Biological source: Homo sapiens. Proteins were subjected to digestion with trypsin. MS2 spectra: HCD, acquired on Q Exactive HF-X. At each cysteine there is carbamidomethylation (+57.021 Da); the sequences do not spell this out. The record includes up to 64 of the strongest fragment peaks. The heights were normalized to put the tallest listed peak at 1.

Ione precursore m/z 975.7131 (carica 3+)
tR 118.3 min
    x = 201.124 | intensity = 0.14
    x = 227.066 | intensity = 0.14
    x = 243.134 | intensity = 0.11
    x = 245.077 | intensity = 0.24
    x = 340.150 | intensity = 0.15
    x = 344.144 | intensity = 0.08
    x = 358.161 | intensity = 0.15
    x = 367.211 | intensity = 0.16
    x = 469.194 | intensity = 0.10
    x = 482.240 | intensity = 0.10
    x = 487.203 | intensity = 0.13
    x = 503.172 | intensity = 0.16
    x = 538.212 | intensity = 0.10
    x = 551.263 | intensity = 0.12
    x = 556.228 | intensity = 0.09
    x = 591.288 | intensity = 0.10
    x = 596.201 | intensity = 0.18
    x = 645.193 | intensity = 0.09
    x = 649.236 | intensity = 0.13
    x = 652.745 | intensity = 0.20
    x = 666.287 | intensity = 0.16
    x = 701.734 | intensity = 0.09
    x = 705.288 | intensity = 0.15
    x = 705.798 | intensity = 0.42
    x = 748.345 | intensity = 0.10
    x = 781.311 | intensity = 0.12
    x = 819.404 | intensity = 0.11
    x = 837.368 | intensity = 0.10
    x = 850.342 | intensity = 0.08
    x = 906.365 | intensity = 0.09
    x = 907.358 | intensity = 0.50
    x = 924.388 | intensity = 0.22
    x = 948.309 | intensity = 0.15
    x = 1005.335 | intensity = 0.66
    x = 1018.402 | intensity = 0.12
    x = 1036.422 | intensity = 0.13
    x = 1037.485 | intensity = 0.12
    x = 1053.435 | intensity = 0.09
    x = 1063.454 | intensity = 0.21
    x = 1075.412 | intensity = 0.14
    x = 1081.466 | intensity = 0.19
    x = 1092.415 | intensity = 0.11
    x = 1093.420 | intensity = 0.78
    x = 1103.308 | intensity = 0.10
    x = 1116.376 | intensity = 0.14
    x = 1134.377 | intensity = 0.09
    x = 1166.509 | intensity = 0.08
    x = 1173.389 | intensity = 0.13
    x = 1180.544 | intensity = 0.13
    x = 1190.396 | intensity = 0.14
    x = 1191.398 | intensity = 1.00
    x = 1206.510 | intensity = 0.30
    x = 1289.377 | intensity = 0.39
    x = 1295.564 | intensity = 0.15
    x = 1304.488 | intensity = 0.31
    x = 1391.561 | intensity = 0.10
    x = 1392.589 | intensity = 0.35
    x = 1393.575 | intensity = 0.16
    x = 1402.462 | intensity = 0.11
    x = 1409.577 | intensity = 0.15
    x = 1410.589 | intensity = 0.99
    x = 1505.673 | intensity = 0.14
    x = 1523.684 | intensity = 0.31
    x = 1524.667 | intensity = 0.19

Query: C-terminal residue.
Lysine, written K.

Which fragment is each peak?
b(2)-H2O	227.066
internal LE	243.134
b(2)	245.077
b(3)-H2O	340.150
internal EVD	344.144
b(3)	358.161
y(3)	367.211
b(4)-H2O	469.194
y(4)	482.240
b(4)	487.203
y(9)-H3PO4²⁺	503.172
y(5)-H3PO4	551.263
b(5)-H2O	556.228
y(11)-H3PO4²⁺	596.201
y(11)²⁺	645.193
y(5)	649.236
y(12)-H3PO4²⁺	652.745
y(6)-H3PO4	666.287
y(12)²⁺	701.734
b(12)²⁺	705.798
y(7)-H3PO4	781.311
y(8)-H3PO4	948.309
y(9)-H3PO4	1005.335
b(9)-H2O	1063.454
b(9)	1081.466
y(9)	1103.308
y(10)-H3PO4	1134.377
b(10)	1180.544
y(11)-H3PO4	1191.398
y(11)	1289.377
b(11)	1295.564
y(12)-H3PO4	1304.488
b(12)-H2O	1392.589
y(12)	1402.462
b(12)	1410.589
b(13)-H2O	1505.673
b(13)	1523.684

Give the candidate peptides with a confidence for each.
EDLESMDK(+4)EVDDILGEGS(ph)DDS(ph)DSEK(+4)
Estimated confidence: 98%

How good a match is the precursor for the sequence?
The error is +0.1 ppm relative to the theoretical m/z of 975.7130.

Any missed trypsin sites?
No, none.

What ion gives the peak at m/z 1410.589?
That peak, m/z 1410.589, is b(12): the first 12 residues (EDLESMDKEVDD), charge 1+.